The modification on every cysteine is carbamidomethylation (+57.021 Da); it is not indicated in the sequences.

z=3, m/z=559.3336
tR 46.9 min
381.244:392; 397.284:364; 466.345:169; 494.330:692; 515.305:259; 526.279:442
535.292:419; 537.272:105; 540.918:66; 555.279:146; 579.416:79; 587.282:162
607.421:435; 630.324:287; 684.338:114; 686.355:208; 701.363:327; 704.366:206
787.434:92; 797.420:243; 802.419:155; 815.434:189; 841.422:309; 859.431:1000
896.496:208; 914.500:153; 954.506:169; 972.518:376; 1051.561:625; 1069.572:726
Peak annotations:
515.31	y4
630.32	y5
701.36	y6
802.42	y7
859.43	y8
972.52	y9
1069.57	y10
535.29	y10++
397.28	b4
494.33	b5
607.42	b6
841.42	y8-H2O
954.51	y9-H2O
1051.56	y10-H2O
526.28	y10-H2O++
555.28	int. PLGTAD
Possible sequences:
  VALLPIPLGTADFLVH | 99%
Chemical formula: C81H130N18O20 | Explained intensity: 74% | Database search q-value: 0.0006 | Termini: one end was not made by the enzyme | Order not fixed by the main ion series: V1-L4, F13-H16

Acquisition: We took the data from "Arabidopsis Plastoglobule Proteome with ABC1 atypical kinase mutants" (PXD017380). The sample was obtained from Arabidopsis thaliana. Proteolysis was carried out with trypsin. Data were collected on Q Exactive.